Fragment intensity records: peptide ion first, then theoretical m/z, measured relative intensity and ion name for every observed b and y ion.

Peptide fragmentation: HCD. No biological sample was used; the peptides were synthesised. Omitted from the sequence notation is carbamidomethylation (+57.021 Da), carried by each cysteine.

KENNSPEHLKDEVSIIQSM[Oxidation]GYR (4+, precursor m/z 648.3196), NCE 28
175.119=6 y1
258.145=1 b2
271.623=2 y4++
315.139=8 y5++
338.182=1 y2
372.188=2 b3
379.169=13 y6++
395.204=17 y3
435.711=19 y7++
468.712=2 b8++
486.231=1 b4
492.253=3 y8++
507.583=3 b13+++
525.254=2 b9++
536.594=9 b14+++
542.239=13 y4
573.263=3 b5
574.288=18 b15+++
585.303=2 y10++
611.983=7 b16+++
629.271=73 y5
646.815=2 b11++
654.669=3 b17+++
702.349=3 y18+++
711.336=6 b12++
757.330=77 y6
760.871=15 b13++
799.358=3 b7
804.387=54 b14++
821.392=3 y21+++
860.929=100 b15++
870.414=26 y7
917.471=22 b16++
936.417=3 b8
981.500=4 b17++
983.498=2 y8

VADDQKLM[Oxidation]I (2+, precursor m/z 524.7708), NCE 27
132.102=18 y1
171.113=55 b2
279.137=11 y2
286.140=10 b3
382.205=2 y6++
385.706=2 b7++
392.221=5 y3
401.167=6 b4
439.718=3 y7++
459.223=8 b8++
475.237=7 y8++
520.316=12 y4
529.225=3 b5
648.375=18 y5
657.320=1 b6
763.402=21 y6
770.404=8 b7
878.429=100 y7
917.440=15 b8
949.466=56 y8

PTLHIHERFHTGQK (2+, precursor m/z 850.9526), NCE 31
332.193=30 y3
433.241=60 y4
449.251=51 b4
562.335=32 b5
695.360=36 y11++
699.394=27 b6
751.902=52 y12++
777.900=88 b13++
802.426=23 y13++
828.436=26 b7
873.469=32 y7
1002.512=28 y8
1131.606=32 b9
1139.570=100 y9
1252.655=59 y10
1389.714=25 y11

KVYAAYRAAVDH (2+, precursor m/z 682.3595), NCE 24
156.077=100 y1
228.171=15 b2
271.104=48 y2
370.172=16 y3
391.234=11 b3
441.209=7 y4
462.271=8 b4
512.246=5 y5
533.308=10 b5
547.311=3 b10++
568.778=65 y10++
604.825=69 b11++
618.312=43 y11++
668.347=8 y6
696.372=4 b6
831.411=18 y7
852.473=7 b7
902.448=24 y8
923.510=4 b8
973.485=28 y9
994.547=11 b9
1093.615=34 b10
1136.548=77 y10
1208.642=93 b11
1235.617=18 y11

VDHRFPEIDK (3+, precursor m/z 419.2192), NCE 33
147.113=57 y1
215.103=9 b2
254.635=9 b4++
262.140=45 y2
301.163=5 y5++
328.169=8 b5++
375.224=18 y3
441.217=26 b7++
452.748=15 y7++
497.759=6 b8++
504.266=11 y4
508.263=9 b4
521.277=100 y8++
555.272=7 b9++
578.791=61 y9++
601.319=15 y5
655.331=10 b5
748.388=7 y6
881.426=7 b7
904.489=7 y7